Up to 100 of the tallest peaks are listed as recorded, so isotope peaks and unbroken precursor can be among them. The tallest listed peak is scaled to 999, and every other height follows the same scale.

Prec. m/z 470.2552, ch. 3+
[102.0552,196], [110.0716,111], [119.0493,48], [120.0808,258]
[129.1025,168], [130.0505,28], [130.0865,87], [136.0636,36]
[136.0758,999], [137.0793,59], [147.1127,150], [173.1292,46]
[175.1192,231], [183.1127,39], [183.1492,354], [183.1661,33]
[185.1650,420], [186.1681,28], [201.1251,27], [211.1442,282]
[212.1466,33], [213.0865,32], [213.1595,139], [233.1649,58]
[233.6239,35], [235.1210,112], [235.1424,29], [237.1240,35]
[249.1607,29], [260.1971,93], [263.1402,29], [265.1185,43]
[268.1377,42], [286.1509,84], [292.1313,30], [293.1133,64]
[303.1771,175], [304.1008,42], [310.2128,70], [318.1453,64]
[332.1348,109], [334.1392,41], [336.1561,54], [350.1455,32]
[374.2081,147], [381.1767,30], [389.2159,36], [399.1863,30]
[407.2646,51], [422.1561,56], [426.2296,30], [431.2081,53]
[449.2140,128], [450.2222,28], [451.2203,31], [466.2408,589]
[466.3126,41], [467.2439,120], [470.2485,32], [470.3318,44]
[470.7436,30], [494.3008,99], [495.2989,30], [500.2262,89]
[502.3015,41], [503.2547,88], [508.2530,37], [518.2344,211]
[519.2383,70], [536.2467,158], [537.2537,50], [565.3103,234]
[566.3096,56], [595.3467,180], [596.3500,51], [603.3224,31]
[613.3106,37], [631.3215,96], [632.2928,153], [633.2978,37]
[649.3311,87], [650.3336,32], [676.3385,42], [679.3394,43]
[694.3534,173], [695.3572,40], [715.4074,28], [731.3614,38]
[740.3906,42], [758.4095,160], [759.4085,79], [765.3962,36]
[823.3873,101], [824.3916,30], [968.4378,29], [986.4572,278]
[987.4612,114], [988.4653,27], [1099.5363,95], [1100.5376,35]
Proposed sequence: VLPLYEEVYQR - very high
Modifications: none; Elemental formula: C66H101N15O19; Calculated mass: 1407.7398 Da; Precursor error: +2.8 ppm; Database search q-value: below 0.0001; Stretches of unproven order: V1-L2
Identified fragments: 136.0758 Y immonium | 466.2408 y3 | 185.1650 a2 | 183.1492 int. LP-28 | 211.1442 int. LP | 986.4572 y7 | 565.3103 y4 | 175.1192 y1 | 102.0552 E immonium | 303.1771 y2 | 694.3534 y5 | 632.2928 int. PLYEE | 374.2081 int. PLY | 213.1595 b2 | 449.2140 y3-17 | 467.2439 y3 iso1 | 987.4612 y7 iso1 | 823.3873 y6 | 1099.5363 y8 | 286.1509 y2-17 | 310.2128 b3 | 293.1133 int. YE | 137.0793 Y immonium iso1 | 422.1561 int. YEE | 566.3096 y4 iso1 | 265.1185 int. YE-28 | 676.3385 y5-18 | 695.3572 y5 iso1 | 731.3614 int. PLYEEV | 633.2978 int. PLYEE iso1 | 233.6239 y3^2 | 1100.5376 y8 iso1 | 212.1466 int. LP iso1 | 292.1313 int. YQ | 824.3916 y6 iso1 | 235.1424 int. VY-28 | 968.4378 y7-18 | 263.1402 int. VY | 186.1681 a2 iso1 | 715.4074 b6 | 988.4653 y7 iso2

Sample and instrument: Taxonomy: Maribacter sp. MAR_2009_72. Conditions of this sample: strain: MAR_2009_72 (DSM 29384); material: cells; medium: HaHa_100V with 0.3 g/L casamino acids; treatment: galactose; dose: 2 g/L; time: harvest at OD600 0.25. The digesting enzyme was trypsin. Run on Q Exactive HF, fragmented with HCD.